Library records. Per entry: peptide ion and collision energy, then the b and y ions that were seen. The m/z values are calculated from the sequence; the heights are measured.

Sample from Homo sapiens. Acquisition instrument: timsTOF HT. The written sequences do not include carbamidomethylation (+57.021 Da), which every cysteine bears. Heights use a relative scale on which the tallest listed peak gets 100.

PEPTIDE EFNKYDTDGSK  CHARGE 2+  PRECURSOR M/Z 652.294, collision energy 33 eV
	277.118 : 39 b(2)
	391.161 : 33 b(3)
	507.241 : 40 y(5)
	519.256 : 100 b(4)
	622.268 : 63 y(6)
	785.331 : 33 y(7)
	797.346 : 26 b(6)
	898.394 : 32 b(7)
	913.426 : 49 y(8)
	1013.421 : 32 b(8)
	1027.469 : 28 y(9)

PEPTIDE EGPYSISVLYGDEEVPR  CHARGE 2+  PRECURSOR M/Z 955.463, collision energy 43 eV
	272.172 : 100 y(2)
	371.240 : 16 y(3)
	447.187 : 57 b(4)
	500.283 : 55 y(4)
	534.219 : 43 b(5)
	629.325 : 28 y(5)
	647.304 : 50 b(6)
	734.336 : 36 b(7)
	744.352 : 24 y(6)
	801.374 : 17 y(7)
	833.404 : 29 b(8)
	946.488 : 28 b(9)
	964.437 : 21 y(8)
	1077.521 : 25 y(9)
	1109.551 : 23 b(10)
	1176.589 : 25 y(10)
	1263.622 : 42 y(11)
	1463.738 : 40 y(13)

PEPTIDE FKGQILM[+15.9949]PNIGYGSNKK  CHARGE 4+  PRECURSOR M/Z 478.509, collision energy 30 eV
	275.208 : 100 y(2)
	276.171 : 67 b(2)
	461.251 : 97 b(4)
	476.283 : 78 y(4)
	490.762 : 54 y(9)++
	533.304 : 61 y(5)
	539.288 : 50 y(10)++
	574.335 : 43 b(5)
	687.419 : 38 b(6)
	696.367 : 22 y(6)
	753.389 : 56 y(7)
	866.473 : 63 y(8)
	980.516 : 75 y(9)

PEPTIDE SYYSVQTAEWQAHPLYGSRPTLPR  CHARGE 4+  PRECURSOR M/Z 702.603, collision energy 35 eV
	251.103 : 74 b(2)
	414.166 : 50 b(3)
	501.198 : 48 b(4)
	580.333 : 55 y(10)++
	628.859 : 57 y(11)++
	697.389 : 100 y(12)++
	732.907 : 68 y(13)++
	796.936 : 37 y(14)++
	889.976 : 77 y(15)++
	954.497 : 43 y(16)++
	990.016 : 61 y(17)++
	1040.540 : 50 y(18)++
	1154.103 : 61 y(20)++

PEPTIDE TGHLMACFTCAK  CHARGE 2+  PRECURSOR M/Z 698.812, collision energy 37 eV
	218.150 : 8 y(2)
	296.135 : 100 b(3)
	378.181 : 18 y(3)
	409.219 : 20 b(4)
	479.228 : 42 y(4)
	540.260 : 20 b(5)
	611.297 : 23 b(6)
	626.297 : 10 y(5)
	771.328 : 5 b(7)
	786.327 : 20 y(6)
	857.364 : 22 y(7)
	918.396 : 10 b(8)
	988.405 : 28 y(8)
	1019.444 : 4 b(9)
	1101.489 : 11 y(9)
	1179.474 : 9 b(10)
	1250.511 : 5 b(11)
	1295.569 : 5 y(11)

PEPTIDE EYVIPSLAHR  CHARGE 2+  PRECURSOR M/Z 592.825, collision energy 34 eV
	293.113 : 68 b(2)
	392.182 : 59 b(3)
	496.299 : 86 y(4)
	583.331 : 30 y(5)
	680.384 : 100 y(6)
	793.468 : 50 y(7)
	892.536 : 44 y(8)

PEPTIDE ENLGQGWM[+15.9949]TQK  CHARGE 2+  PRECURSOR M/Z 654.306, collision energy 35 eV
	244.093 : 55 b(2)
	376.219 : 21 y(3)
	523.254 : 46 y(4)
	599.278 : 31 b(6)
	709.334 : 40 y(5)
	766.355 : 34 y(6)
	894.414 : 100 y(7)
	951.435 : 45 y(8)
	1064.519 : 20 y(9)

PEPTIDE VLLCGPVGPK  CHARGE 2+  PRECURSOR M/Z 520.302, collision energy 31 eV
	497.308 : 95 y(5)
	554.330 : 87 y(6)
	640.349 : 46 b(6)
	714.360 : 100 y(7)
	827.444 : 43 y(8)
	940.528 : 86 y(9)